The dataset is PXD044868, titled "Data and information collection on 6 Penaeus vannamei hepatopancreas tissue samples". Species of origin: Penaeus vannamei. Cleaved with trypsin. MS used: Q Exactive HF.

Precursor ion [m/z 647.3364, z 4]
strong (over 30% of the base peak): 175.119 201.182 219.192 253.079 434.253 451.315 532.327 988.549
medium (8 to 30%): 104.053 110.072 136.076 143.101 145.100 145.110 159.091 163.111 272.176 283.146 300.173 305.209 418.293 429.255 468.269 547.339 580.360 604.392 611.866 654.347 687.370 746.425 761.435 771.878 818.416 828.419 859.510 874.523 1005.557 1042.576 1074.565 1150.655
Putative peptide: (+304.21)-GPNNMIIDTMTAWDRDK(+304.21)
Estimated confidence: fairly high
Other possibilities: nothing close
Modifications: an iTRAQ 8-plex tag on the N-terminus and an iTRAQ 8-plex tag on K17 | Formula: C97[13C]14H180N30[15N]2O34S2 | Explained intensity: 24% | Bond coverage: 5 of 16 | From protein: Metallo-beta-lactamase domain-containing protein 1 (C7M84_011057, A0A3R7PLT1) | Taxon: Penaeus vannamei | Stretches of unproven order: G1-N4, D8-D16
Fragment annotation: 104.053 (M immonium); 159.091 (W immonium); 305.209 (whole tag); 451.315 (y1); 687.370 (b4); 771.878 (y10++); 818.416 (b5); 828.419 (y11++)